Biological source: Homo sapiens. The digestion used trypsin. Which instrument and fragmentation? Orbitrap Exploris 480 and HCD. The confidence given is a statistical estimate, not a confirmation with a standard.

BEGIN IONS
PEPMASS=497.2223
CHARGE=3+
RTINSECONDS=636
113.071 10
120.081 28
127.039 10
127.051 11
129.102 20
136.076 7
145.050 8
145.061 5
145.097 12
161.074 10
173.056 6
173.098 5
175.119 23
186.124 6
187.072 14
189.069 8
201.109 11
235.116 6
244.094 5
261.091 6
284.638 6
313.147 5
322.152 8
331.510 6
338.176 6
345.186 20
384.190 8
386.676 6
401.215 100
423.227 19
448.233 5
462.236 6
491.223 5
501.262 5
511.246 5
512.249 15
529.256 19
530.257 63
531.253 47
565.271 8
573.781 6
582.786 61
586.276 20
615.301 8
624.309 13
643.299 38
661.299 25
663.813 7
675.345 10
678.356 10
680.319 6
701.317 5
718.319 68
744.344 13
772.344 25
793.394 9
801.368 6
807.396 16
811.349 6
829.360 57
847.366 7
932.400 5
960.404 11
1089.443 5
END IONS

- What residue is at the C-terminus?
  Arginine (R).

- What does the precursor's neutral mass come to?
  The value is 1488.645 Da, the product of (m/z − 1.00728) and 3.

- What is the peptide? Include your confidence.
  RMGPSGGEGMEPER
Certainty: firm, 99%

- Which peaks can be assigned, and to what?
  m/z 127.051: SG-H2O internal
m/z 145.061: SG internal
m/z 161.074: MG-CO internal
m/z 175.119: y_1
m/z 187.072: GE internal
m/z 189.069: MG internal
m/z 201.109: y_3^2
m/z 244.094: GGE internal
m/z 261.091: ME internal
m/z 284.638: b_6-H2O^2
m/z 313.147: b_7-H2O^2
m/z 322.152: b_7^2
m/z 384.190: y_3-NH3
m/z 386.676: b_8^2
m/z 401.215: y_3
m/z 491.223: precursor-H2O^3
m/z 501.262: a_5
m/z 511.246: b_5-H2O
m/z 512.249: y_4-H2O
m/z 529.256: b_5
m/z 530.257: y_4
m/z 586.276: b_6
m/z 615.301: a_7
m/z 643.299: b_7
m/z 661.299: y_5
m/z 718.319: y_6
m/z 744.344: a_8
m/z 772.344: b_8
m/z 801.368: a_9
m/z 811.349: b_9-H2O
m/z 829.360: b_9
m/z 847.366: y_7
m/z 960.404: b_10
m/z 1089.443: b_11

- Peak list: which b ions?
  b5, b6, b7, b8, b9, b10 and b11.